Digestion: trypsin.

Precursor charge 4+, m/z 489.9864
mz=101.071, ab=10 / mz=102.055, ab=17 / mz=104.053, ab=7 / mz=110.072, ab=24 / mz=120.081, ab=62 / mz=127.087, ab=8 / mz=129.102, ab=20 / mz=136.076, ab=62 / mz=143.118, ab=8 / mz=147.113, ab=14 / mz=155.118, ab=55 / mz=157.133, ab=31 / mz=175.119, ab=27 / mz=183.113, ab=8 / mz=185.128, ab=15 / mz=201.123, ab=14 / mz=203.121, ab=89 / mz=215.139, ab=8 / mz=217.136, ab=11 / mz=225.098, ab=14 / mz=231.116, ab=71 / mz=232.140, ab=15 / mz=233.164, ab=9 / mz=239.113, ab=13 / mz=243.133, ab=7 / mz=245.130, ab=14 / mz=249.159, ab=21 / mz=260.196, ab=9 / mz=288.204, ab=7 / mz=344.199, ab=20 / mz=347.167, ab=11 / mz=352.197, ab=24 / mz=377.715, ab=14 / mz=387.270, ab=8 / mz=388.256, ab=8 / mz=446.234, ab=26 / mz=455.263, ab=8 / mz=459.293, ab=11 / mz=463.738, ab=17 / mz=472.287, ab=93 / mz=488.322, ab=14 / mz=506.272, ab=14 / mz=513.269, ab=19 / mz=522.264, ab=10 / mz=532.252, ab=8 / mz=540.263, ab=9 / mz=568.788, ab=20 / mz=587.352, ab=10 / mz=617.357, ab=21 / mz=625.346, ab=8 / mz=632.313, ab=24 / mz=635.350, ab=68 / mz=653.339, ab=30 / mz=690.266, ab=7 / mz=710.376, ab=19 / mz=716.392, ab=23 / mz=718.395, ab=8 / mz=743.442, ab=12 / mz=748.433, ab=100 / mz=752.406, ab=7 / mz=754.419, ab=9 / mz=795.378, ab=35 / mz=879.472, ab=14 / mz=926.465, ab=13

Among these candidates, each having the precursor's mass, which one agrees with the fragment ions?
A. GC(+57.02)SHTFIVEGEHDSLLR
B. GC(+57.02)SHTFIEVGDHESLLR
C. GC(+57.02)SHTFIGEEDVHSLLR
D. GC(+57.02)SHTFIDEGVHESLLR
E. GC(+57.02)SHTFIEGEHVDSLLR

Answer: B (GC(+57.02)SHTFIEVGDHESLLR).

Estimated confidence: 99%
Interpreted peaks:
mz,ion
175.119,y1 +R
288.204,y2 +L
488.322,y4 +SL
617.357,y5 +E
754.419,y6 +H
377.715,y6 2+
926.465,y8 +GD
463.738,y8 2+
513.269,y9 2+ +V
690.266,b6
568.788,y10-H2O 2+
102.055,immonium E
110.072,immonium H
120.081,immonium F
Looks chimeric with: THLPGFVEQAGALK/3 at m/z 489.94, with y1 147.113, b2 239.113, y2 260.196, b3 352.197, y4 388.256, y5 459.293, b5 506.272, y6 587.352, b6 653.339, y7 716.392, b7 752.406